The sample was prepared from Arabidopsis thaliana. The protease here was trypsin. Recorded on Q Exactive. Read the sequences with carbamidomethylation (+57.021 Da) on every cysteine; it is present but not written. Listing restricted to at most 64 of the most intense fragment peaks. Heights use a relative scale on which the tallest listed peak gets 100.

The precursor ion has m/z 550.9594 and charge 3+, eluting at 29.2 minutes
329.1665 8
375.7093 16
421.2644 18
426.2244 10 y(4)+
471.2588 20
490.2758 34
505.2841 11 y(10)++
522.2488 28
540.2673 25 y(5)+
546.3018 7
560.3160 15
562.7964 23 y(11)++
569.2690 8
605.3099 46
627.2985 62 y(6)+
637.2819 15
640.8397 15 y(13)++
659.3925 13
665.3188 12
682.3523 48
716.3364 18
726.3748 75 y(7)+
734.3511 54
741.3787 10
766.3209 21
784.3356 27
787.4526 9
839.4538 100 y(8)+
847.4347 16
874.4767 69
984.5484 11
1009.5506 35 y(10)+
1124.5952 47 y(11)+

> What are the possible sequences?
#1 AVEAGVDGIIVSNHGGR [0.99]